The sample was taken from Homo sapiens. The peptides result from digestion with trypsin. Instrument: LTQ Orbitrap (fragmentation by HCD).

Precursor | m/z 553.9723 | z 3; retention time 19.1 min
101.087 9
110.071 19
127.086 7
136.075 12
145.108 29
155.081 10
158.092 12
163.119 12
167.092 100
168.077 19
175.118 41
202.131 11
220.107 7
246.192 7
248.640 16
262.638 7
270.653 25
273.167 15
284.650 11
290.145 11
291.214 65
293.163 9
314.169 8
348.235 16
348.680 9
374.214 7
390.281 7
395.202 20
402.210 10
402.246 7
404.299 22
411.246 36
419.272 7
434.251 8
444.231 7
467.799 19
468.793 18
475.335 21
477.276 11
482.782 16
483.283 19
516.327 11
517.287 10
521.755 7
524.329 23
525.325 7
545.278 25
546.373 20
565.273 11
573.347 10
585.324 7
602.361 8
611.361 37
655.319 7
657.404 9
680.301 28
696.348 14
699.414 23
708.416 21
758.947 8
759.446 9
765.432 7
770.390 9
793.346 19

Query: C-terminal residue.
Arginine [R].

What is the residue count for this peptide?
13 residues.

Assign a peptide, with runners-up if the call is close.
(+144.10)-QTH(+57.02)QPPAPNSLIR
Probability: 90%
Other candidates: none found

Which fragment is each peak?
175.12  y1
145.11  intact tag
699.41  y6
483.28  y9^2+ 13C
110.07  H immonium
482.78  y9^2+
273.17  b1
696.35  b4
158.09  y1-NH3
284.65  b3^2+
348.68  b4^2+
602.36  y5
434.25  y8^2+
374.21  b2

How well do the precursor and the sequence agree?
Against the calculated m/z of 553.9731, the error is -1.4 ppm.